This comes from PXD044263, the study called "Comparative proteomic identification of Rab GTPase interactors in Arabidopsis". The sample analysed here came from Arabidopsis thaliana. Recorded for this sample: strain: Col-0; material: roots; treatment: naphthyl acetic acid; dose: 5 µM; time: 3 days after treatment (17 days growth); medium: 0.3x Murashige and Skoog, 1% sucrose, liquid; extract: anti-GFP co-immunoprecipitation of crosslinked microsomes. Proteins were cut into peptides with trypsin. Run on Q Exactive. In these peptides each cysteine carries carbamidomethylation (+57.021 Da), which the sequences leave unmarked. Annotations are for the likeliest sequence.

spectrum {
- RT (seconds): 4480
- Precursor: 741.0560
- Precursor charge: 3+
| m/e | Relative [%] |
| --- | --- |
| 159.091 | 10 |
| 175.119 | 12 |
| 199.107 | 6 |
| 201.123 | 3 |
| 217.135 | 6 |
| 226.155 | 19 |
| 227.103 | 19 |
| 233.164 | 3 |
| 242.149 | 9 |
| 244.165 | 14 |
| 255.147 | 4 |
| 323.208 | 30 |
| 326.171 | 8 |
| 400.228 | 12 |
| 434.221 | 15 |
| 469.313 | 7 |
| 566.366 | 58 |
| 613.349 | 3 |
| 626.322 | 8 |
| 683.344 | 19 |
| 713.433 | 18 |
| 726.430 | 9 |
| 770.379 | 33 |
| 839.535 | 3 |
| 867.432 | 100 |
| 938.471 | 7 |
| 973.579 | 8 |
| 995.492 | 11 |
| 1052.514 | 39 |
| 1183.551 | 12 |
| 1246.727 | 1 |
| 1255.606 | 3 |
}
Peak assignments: 867.43 is y(9); 1052.51 is y(12); 770.38 is y(8); 227.10 is internal PE; 683.34 is y(7); 434.22 is y(9)(2+); 1183.55 is y(13); 175.12 is y(1); 400.23 is y(4); 995.49 is y(11); 159.09 is imm(W); 726.43 is b(6); 242.15 is internal IQ; 626.32 is y(6); 938.47 is y(10); 199.11 is internal PE-28; 255.15 is y(2)-17; 613.35 is b(5)
Ranked matches:
  GIKQWLIQAMGGAPSGPEAGPR | very strong
Monoisotopic mass: 2220.1474 Da
Error: -0.5 ppm
Intensity explained: 65%
Bonds covered: 12 of 21
Neutral mass: 2220.146 Da
Residues whose order the peaks leave open: G1-W5, I7-A9, P17-E18, A19-P21